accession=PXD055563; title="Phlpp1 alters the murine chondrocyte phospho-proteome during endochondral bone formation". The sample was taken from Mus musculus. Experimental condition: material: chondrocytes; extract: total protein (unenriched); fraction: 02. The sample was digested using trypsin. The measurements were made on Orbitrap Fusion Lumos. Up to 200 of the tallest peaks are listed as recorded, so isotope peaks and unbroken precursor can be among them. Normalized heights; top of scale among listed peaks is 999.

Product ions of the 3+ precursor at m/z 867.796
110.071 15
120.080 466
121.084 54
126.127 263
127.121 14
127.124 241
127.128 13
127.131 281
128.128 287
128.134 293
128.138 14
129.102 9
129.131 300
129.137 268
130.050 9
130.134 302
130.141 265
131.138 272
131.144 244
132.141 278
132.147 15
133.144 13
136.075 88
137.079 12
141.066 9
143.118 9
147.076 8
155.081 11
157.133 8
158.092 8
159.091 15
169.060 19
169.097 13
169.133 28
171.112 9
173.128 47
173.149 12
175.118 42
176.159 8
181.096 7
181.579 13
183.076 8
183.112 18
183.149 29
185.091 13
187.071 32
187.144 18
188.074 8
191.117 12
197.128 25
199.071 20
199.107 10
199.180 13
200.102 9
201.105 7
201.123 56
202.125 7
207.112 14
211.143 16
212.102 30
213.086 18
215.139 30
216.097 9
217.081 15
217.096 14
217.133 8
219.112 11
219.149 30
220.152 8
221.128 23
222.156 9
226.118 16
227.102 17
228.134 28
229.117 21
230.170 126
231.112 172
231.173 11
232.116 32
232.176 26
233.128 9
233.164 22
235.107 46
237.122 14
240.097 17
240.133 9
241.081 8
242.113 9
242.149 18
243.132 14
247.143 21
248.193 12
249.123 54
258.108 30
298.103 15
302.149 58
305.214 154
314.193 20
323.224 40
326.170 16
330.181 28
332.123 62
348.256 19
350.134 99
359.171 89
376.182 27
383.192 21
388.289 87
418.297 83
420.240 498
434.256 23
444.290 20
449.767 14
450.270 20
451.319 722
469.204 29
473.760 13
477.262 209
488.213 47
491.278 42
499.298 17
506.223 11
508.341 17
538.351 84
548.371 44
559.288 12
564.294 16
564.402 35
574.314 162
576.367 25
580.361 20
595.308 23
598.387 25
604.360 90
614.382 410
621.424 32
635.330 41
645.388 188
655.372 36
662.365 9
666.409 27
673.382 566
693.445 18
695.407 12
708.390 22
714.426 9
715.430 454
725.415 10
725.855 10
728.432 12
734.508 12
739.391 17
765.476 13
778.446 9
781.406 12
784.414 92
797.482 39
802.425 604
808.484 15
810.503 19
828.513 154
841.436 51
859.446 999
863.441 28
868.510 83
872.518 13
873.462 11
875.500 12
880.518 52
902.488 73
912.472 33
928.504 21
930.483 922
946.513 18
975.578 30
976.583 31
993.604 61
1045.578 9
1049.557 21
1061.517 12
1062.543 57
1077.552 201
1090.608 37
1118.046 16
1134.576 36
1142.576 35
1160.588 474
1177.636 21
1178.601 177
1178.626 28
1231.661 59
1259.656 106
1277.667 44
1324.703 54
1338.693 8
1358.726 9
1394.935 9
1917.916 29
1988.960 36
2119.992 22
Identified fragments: 120.080 = F immonium | 121.084 = F immonium isotope | 126.127 = reporter ion | 127.121 = reporter ion | 127.124 = reporter ion | 127.128 = reporter ion | 127.131 = reporter ion | 128.128 = reporter ion | 128.134 = reporter ion | 128.138 = reporter ion | 129.131 = reporter ion | 129.137 = reporter ion | 130.134 = reporter ion | 130.141 = reporter ion | 131.138 = reporter ion | 131.144 = reporter ion | 132.141 = reporter ion | 132.147 = reporter ion | 133.144 = reporter ion | 136.075 = Y immonium | 137.079 = Y immonium isotope | 155.081 = int. GP | 169.060 = int. EG-H2O | 169.133 = int. PV-CO | 173.128 = int. TV-CO | 183.112 = int. TV-H2O | 187.071 = int. EG | 187.144 = int. LT-CO | 188.074 = int. EG isotope | 191.117 = int. AF-CO | 197.128 = int. PV | 201.123 = int. TV | 202.125 = int. TV isotope | 207.112 = int. FS-CO | 215.139 = int. LT | 217.096 = int. FS-H2O | 219.112 = int. AF | 219.149 = int. VF-CO | 220.152 = int. VF-CO isotope | 221.128 = int. FT-CO | 229.117 = int. VE | 231.112 = int. FT-H2O | 232.116 = int. FT-H2O isotope | 235.107 = int. FS | 240.097 = int. EGA-H2O | 247.143 = int. VF | 249.123 = int. FT | 258.108 = int. EGA | 305.214 = tag ion | 326.170 = int. PVE | 332.123 = int. FSD-H2O | 350.134 = int. FSD | 383.192 = int. GPVE | 420.240 = b1 | 451.319 = y1 | 477.262 = b2 | 574.314 = b3 | 614.382 = y2 | 645.388 = a4 | 655.372 = b4-H2O | 673.382 = b4 | 715.430 = y3 | 784.414 = b5-H2O | 802.425 = b5 | 810.503 = y4-H2O | 828.513 = y4 | 841.436 = b6-H2O | 859.446 = b6 | 902.488 = a7 | 912.472 = b7-H2O | 930.483 = b7 | 975.578 = y5 | 976.583 = y5 isotope | 1049.557 = a8 | 1077.552 = b8 | 1090.608 = y6 | 1160.588 = b9-H2O | 1177.636 = y7 | 1178.601 = b9 | 1259.656 = b10-H2O | 1277.667 = b10 | 1324.703 = y8
Best hit: (tmtpro)-N(deam)GPVEGAFTVFSDFLTYK(tmtpro) - firm, 99%
Modified residues: a TMTpro tag on the N-terminus, deamidation on N1 and a TMTpro tag on K18
Intensity explained: 82%
Protein match: Cathepsin B (Ctsb, P10605)
Stretches of unproven order: none